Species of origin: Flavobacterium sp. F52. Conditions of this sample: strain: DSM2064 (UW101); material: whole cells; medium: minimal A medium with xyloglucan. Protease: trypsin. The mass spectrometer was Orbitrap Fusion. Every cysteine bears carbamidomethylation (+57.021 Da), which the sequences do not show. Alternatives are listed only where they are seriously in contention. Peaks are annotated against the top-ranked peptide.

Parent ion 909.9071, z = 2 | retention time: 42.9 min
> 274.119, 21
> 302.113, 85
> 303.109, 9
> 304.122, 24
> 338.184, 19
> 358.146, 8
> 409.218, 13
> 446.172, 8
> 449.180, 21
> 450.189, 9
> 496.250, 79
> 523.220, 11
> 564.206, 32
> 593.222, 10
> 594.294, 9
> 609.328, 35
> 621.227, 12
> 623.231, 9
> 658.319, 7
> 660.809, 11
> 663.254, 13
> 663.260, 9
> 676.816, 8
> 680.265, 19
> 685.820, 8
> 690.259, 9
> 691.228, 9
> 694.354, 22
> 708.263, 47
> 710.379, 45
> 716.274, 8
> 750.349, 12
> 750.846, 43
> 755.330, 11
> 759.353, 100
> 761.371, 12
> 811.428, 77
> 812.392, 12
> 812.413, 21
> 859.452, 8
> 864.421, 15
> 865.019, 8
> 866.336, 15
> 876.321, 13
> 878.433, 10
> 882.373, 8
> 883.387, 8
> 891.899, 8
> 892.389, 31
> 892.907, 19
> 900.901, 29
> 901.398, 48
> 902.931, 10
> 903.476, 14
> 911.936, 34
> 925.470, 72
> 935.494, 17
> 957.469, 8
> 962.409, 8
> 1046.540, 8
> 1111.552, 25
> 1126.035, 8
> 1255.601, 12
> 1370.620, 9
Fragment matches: 759.353 y13++ | 302.113 b2 | 496.250 y4 | 811.428 y7 | 925.470 y8 | 901.398 precursor-NH3++ | 708.263 b6 | 710.379 y6 | 750.846 y13-NH3++ | 609.328 y5 | 564.206 b4 | 900.901 precursor-H2O++ | 1111.552 y9 | 274.119 a2 | 449.180 b3 | 680.265 a6 | 338.184 y2 | 876.321 b7-H2O | 409.218 y3 | 621.227 b5 | 750.349 y13-H2O++ | 1255.601 y11 | 1370.620 y12 | 690.259 b6-H2O | 676.816 y12-H2O++ | 685.820 y12++
Best candidate: DWFDGSWNTTLSAYR
Posterior probability: 99%
PTMs: none
Elemental formula: C83H111N21O26
Monoisotopic mass: 1817.8009 Da
Bond coverage: 12 of 14
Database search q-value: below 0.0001
Neutral mass: 1817.800 Da
Residues the ladder does not order: D1-W2, Y14-R15